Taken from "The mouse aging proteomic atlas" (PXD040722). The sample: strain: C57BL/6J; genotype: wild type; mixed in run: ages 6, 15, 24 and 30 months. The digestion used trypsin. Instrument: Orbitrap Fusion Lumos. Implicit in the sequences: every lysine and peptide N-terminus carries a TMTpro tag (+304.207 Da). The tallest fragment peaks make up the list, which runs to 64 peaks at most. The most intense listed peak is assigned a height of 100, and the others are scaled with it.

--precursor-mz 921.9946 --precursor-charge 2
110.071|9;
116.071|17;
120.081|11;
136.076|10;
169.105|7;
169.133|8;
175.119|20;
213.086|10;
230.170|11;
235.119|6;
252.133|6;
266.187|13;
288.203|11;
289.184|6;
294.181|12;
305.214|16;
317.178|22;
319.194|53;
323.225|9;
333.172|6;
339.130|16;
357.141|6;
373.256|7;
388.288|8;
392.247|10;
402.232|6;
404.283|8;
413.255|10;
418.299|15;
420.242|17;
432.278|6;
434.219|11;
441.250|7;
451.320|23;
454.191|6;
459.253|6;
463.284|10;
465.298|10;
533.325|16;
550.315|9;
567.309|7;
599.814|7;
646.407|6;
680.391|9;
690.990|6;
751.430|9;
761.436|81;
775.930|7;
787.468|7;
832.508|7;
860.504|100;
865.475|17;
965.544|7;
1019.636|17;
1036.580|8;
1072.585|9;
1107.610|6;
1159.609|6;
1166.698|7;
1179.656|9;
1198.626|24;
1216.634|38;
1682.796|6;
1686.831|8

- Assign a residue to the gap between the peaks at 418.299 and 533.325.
  For a gap of 115.026, the match is aspartate (D), with residue mass 115.027.

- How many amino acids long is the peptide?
  Residues: 15.

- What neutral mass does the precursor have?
  Neutral mass: 1841.975 Da; formula: (m/z − 1.00728) × 2.

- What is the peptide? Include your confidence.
  LDLDVPDSGPPVFAP - very high, 99%

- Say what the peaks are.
  116.071	y1
418.299	b1
533.325	b2
646.407	b3
761.436	b4
860.504	b5
1072.585	b7
1159.609	b8
1216.634	b9
1198.626	b9-H2O
832.508	a5
252.133	int. GPP
294.181	int. PPV
357.141	int. PDSG
441.250	int. PPVF
454.191	int. PDSGP
120.081	immonium F
305.214	whole tag

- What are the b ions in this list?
  b1, b2, b3, b4, b5, b7, b8 and b9.